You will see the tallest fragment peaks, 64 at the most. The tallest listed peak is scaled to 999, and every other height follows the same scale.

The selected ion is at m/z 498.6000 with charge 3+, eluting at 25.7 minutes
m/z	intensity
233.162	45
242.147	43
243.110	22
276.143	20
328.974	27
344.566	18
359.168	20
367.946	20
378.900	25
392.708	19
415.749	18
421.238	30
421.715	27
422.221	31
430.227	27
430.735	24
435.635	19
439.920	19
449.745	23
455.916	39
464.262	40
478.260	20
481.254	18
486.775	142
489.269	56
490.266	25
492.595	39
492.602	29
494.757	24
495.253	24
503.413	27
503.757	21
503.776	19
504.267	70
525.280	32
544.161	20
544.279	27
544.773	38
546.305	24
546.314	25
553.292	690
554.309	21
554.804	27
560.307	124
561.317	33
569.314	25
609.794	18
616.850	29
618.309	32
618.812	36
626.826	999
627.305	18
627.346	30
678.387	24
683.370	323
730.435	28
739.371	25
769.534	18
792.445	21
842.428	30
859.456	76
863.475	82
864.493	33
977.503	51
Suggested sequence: GALFGANANRKFLD
Match confidence: almost certain
PTMs: none
Chemical formula: C67H104N20O19
Bonds covered: 7 of 13
Protein: V-type proton ATPase subunit E 1 (Atp6v1e1, P50518)
Residues: 213-226
Taxon: Mus musculus
Precursor neutral mass: 1492.778 Da
Assignments: {"242.147": "b3", "243.110": "int GAN", "455.916": "y12 3+", "489.269": "y8 2+", "492.595": "parent-H2O 3+", "544.279": "y10-H2O 2+", "544.773": "y10-NH3 2+", "546.314": "int NRKF", "553.292": "y10 2+", "618.309": "y11-NH3 2+", "618.812": "y11-NH3 2+ isotope", "626.826": "y11 2+", "678.387": "y5", "683.370": "y12 2+", "792.445": "y6", "863.475": "y7", "977.503": "y8"}

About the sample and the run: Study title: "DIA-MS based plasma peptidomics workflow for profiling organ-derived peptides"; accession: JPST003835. The sample was sourced from Mus musculus. Conditions of this sample: material: kidney; extract: endogenous peptide extract. No protease step here; the peptides were measured undigested. The measurements were made on timsTOF HT.